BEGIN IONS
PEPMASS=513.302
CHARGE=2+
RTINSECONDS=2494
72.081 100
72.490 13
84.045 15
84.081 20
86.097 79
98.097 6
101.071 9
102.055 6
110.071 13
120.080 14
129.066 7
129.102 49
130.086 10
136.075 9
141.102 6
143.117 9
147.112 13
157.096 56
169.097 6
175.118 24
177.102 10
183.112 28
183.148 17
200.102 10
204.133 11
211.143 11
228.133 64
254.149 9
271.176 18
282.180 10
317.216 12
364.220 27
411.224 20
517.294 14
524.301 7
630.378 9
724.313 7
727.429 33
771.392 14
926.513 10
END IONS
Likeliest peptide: VGAAPLAELGK
Confidence: 99%
Modifications: none | Elemental formula: C46H80N12O14 | Calculated mass: 1024.5917 Da | Share of listed intensity explained: 77% | Protein match: DNA ligase (ligA, A0A0K2GCN1) | Position in protein: 97-107 | Organism: Nitrospira moscoviensis | Observed mass: 1024.589 Da | Order taken from the database: V1-G2, A7-E8
Ions assigned:
72.081  immonium V
84.045  immonium E-H2O
84.081  immonium K-NH3
86.097  immonium L/I
101.071  int(GA-CO)
102.055  immonium E
129.066  int(GA)
129.102  a2
130.086  y1-NH3
141.102  int(AP-CO)
147.112  y1
157.096  b2
169.097  int(AP)
183.148  int(PL-CO)
200.102  int(GAA)
204.133  y2
211.143  int(PL)
228.133  b3
282.180  int(APL)
317.216  y3
364.220  y7²⁺
411.224  int(PLAE)
517.294  y5
524.301  int(PLAEL)
630.378  y6
727.429  y7

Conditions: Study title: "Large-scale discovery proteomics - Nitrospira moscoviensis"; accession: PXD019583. Sample organism: Nitrospira moscoviensis. Sample conditions: run type: fraction series; strain: M-1; genome: NZ_CP011801.1; material: cells; medium: NOB mineral salts medium with nitrite; setting: membrane bioreactor, steady state; extract: soluble protein fraction, high pH reversed-phase fractionated; fraction: high pH fraction 3. Digestion enzyme: trypsin. Spectrometer: Q Exactive.